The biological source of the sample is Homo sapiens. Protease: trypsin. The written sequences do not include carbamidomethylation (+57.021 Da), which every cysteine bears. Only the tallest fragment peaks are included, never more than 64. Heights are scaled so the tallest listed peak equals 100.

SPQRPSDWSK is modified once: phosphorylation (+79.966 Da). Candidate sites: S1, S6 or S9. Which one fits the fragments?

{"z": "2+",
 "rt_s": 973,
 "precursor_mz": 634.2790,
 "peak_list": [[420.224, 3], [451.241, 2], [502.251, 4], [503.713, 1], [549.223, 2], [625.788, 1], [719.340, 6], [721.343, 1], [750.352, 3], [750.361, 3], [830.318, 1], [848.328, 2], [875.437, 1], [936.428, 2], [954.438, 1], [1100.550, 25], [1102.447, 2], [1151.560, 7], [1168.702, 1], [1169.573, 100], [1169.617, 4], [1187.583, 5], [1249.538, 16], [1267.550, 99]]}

The assignment to S1 agrees with y8^2+ at 502.251, y6 at 719.340 and y9 at 1100.550, while the assignment to S6 does not. Ion evidence (y8^2+ at 502.251, y6 at 719.340 and y9 at 1100.550) fits S1, not S9. S[Phospho]PQRPSDWSK, with S1 as the site.

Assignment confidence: very high
Peaks accounted for:
1267.55: prec
1100.55: y9
719.34: y6
502.25: y8^2+
420.22: y3
750.35: b7-H3PO4
936.43: b8-H3PO4
848.33: b7
451.24: b4-H3PO4
549.22: b4
875.44: y7
830.32: b7-H2O